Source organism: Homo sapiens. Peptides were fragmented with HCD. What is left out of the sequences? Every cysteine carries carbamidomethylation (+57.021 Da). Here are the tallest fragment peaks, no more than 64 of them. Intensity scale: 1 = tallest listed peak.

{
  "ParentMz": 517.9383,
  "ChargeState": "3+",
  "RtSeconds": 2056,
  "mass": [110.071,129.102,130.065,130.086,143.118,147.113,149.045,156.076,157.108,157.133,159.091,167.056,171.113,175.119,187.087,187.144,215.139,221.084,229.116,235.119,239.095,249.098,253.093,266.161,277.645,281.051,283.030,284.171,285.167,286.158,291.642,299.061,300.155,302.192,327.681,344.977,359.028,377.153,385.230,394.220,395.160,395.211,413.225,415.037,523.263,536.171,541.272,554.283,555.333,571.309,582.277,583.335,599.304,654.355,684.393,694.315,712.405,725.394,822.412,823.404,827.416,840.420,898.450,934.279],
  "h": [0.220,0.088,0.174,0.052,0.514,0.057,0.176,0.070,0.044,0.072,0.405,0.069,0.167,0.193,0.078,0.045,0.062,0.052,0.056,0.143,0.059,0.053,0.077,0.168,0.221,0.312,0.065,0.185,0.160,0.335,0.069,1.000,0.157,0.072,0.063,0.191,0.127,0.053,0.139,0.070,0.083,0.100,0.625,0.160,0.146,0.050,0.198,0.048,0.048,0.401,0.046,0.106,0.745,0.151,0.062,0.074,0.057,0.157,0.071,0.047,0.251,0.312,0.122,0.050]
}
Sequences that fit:
- RQQWIDAIEQHK [confident, 99%]
Mass error: -1.5 ppm
Bonds covered: 9 of 11
Protein: Ceramide transfer protein (CERT1, Q9Y5P4)
Location: 105-116
Precursor neutral mass: 1550.793 Da
Residues whose order the peaks leave open: R1-Q2, E9-Q10
Peak labels:
ion	m/z
imm H	110.071
y1-H2O	129.102
y1-NH3	130.086
y1	147.113
imm W	159.091
ID internal	229.116
y2-H2O	266.161
y2	284.171
b2	285.167
b4-NH3++	291.642
b4++	300.155
y5++	327.681
a3	385.230
y3-H2O	394.220
b3-H2O	395.211
b3	413.225
y4-H2O	523.263
y4	541.272
a4	571.309
b4-NH3	582.277
b4	599.304
y5	654.355
y6	725.394
y7-H2O	822.412
b6	827.416
y7	840.420
b7	898.450